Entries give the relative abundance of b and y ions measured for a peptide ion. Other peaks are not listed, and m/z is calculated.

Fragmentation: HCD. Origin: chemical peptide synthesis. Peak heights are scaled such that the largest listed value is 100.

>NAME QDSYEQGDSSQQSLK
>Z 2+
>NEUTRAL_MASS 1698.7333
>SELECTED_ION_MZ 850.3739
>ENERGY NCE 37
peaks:
(147.11 40) [y1]  (244.09 71) [b2]  (260.20 22) [y2]
(331.12 50) [b3]  (347.23 63) [y3]  (475.29 41) [y4]
(494.19 4) [b4]  (603.35 19) [y5]  (623.23 4) [b5]
(690.38 36) [y6]  (777.41 62) [y7]  (892.44 22) [y8]
(949.46 100) [y9]  (1077.52 24) [y10]  (1206.56 28) [y11]
(1369.62 9) [y12]  (1456.66 13) [y13]
//

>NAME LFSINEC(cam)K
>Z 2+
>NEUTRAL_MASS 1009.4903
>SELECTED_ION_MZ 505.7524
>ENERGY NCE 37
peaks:
(147.11 11) [y1]  (261.16 23) [b2]  (307.14 100) [y2]
(332.16 1) [y5^2+]  (348.19 5) [b3]  (436.19 22) [y3]
(550.23 59) [y4]  (663.31 17) [y5]  (750.35 77) [y6]
(897.41 19) [y7]
//

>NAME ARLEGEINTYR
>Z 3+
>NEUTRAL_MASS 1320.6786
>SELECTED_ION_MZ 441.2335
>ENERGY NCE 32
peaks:
(175.12 17) [y1]  (220.12 1) [y3^2+]  (228.15 6) [b2]
(235.64 1) [b4^2+]  (264.15 1) [b5^2+]  (328.67 1) [b6^2+]
(333.68 1) [y5^2+]  (338.18 12) [y2]  (341.23 4) [b3]
(385.21 1) [b7^2+]  (439.23 26) [y3]  (470.27 18) [b4]
(491.24 1) [y8^2+]  (527.29 25) [b5]  (553.27 66) [y4]
(625.83 1) [y10^2+]  (656.34 100) [b6]  (666.36 9) [y5]
(769.42 6) [b7]  (795.40 1) [y6]  (852.42 1) [y7]
(883.46 2) [b8]
//

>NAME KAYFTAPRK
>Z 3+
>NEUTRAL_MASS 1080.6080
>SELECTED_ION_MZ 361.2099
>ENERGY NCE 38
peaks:
(147.11 6) [y1]  (200.14 7) [b2]  (200.64 8) [y3^2+]
(303.21 9) [y2]  (363.20 22) [b3]  (400.27 100) [y3]
(471.30 38) [y4]  (510.27 12) [b4]  (572.35 38) [y5]
(611.32 1) [b5]  (719.42 18) [y6]  (882.48 2) [y7]
//

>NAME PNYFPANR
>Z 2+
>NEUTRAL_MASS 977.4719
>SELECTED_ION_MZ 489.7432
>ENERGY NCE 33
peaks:
(175.12 7) [y1]  (212.10 61) [b2]  (229.13 6) [y4^2+]
(289.16 1) [y2]  (302.66 1) [y5^2+]  (360.20 5) [y3]
(375.17 25) [b3]  (457.25 100) [y4]  (522.23 2) [b4]
(604.32 37) [y5]  (767.38 47) [y6]  (881.43 43) [y7]
//